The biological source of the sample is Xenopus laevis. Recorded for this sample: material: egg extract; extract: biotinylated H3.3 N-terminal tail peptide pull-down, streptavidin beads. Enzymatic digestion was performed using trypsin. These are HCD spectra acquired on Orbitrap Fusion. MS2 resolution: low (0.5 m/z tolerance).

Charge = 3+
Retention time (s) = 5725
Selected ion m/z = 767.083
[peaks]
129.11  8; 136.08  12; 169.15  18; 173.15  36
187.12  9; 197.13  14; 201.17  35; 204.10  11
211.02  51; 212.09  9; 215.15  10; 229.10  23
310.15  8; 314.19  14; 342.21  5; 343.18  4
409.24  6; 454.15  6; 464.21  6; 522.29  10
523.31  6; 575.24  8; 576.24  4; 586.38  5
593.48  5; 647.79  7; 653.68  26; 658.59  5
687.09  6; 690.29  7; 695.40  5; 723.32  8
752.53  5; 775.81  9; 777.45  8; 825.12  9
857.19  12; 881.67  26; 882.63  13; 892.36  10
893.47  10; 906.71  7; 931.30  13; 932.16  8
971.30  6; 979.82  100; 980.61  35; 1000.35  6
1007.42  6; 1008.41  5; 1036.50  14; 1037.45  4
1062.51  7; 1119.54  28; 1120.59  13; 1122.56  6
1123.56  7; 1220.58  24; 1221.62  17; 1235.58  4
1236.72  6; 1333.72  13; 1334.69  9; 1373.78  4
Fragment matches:
409.24  y3
522.29  y4
1007.42  y8
1122.56  y9
1235.58  y10
687.09  y11(2+)
825.12  y13(2+)
881.67  y14(2+)
931.30  y15(2+)
979.82  y16(2+)
653.68  y16(3+)
229.10  b2
342.21  b3
129.11  y1-18
211.02  b2-18
201.17  a2
314.19  a3
136.08  Imm-Y
Top hit: (+42.01)-SVLPVLFEHIDKNQDLYVK [0.99]
Elemental formula: C107H167N25O31; Calculated monoisotopic mass: 2298.2260 Da; Bond coverage: 11 of 18; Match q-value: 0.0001; Stretches of unproven order: S1-V2, F7-E8, K12-D15, Y17-K19